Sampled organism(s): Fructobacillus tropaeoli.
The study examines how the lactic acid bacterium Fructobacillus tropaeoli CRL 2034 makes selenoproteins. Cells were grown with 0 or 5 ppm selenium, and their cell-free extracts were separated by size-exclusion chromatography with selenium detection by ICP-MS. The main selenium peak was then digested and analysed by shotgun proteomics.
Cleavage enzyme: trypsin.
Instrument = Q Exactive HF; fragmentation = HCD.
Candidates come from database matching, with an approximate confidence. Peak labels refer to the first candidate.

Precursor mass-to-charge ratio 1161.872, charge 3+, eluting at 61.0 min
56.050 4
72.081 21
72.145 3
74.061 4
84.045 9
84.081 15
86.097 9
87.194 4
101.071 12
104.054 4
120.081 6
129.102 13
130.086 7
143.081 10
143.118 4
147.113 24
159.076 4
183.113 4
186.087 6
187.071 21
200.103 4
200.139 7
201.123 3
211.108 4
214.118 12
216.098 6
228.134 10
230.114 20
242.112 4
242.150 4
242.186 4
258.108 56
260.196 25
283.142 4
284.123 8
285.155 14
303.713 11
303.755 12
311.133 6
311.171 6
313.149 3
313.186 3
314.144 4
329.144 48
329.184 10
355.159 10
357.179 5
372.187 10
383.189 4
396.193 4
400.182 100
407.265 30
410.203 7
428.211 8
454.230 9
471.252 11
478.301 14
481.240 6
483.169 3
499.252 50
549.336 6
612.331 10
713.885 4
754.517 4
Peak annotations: y1 +K at 147.113, y1 2+ at 74.061, y2 +L at 260.196, y3 +F at 407.265, y4 +A at 478.301, y5 +A at 549.336, y8 2+ +DDQ at 454.230, b2 +DA at 187.071, b3 +A at 258.108, b4 +A at 329.144, b5 +A at 400.182, b6 +V at 499.252, b7 +I at 612.331, y1-H2O at 129.102, y1-NH3 at 130.086, y2-H2O at 242.186, b4-H2O at 311.133, b6-H2O at 481.240, a2 at 159.076, a3 at 230.114, a5 at 372.187, a6 at 471.252, internal-AA at 143.081, internal-VT-H2O at 183.113, internal-AN at 186.087, internal-AQ at 200.103, internal-QV-CO at 200.139, internal-VT at 201.123, internal-AAA at 214.118, internal-TN at 216.098, internal-QV at 228.134, internal-AAV at 242.150, internal-VQG at 285.155, internal-QVT-H2O at 311.171, internal-AAAV at 313.186, internal-NAQ at 314.144, internal-QVT at 329.184, imm V at 72.081, imm Q-NH3 at 84.045, imm K-NH3 at 84.081, imm L/I at 86.097, imm Q at 101.071, imm M at 104.054, imm F at 120.081
Top candidate: DAAAAVIDSDANAQVTQVQGMTNMSSDDQAAFLK, 0.90
Modifications: none | Chemical formula: C143H231N41O56S2 | Calculated mass: 3482.5930 Da | Matched intensity: 86% | Protein: Exopolysaccharide export protein/domain GumC/Wzc1 (GumC) (R53137_KAKDMLNK_00104, A0ABN9YNG7) | Taxon: Fructobacillus tropaeoli | Observed mass: 3482.594 Da | Order taken from the database: D1-A2, D8-S26, D27-Q29